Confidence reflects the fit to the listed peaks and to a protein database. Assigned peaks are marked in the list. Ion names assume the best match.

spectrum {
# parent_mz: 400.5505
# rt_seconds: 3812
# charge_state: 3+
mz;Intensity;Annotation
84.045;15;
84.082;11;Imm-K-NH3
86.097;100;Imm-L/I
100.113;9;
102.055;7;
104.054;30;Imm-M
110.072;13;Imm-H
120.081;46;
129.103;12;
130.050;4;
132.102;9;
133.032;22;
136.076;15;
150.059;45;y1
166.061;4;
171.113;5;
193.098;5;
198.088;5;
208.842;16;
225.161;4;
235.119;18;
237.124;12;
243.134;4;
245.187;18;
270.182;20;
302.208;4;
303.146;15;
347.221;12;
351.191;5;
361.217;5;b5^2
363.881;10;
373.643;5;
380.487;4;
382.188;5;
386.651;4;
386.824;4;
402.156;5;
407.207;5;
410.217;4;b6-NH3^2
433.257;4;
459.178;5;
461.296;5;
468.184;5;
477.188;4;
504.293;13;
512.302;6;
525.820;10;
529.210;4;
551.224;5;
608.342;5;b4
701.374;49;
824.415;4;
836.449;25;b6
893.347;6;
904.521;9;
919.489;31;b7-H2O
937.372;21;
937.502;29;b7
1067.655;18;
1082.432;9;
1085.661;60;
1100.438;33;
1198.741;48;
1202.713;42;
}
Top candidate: KRWHIDTIM
Confidence: very strong, 99%
PTMs: none
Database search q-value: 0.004
Protein match: AP-1 complex subunit gamma-1 (AP1G1, O43747)
Residues: 415-423
Observed mass: 1198.630 Da
Order taken from the database: K1-H4

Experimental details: The sample was obtained from Homo sapiens. A protease was not used on the sample before the peptides were measured. Source instrument: orbitrap.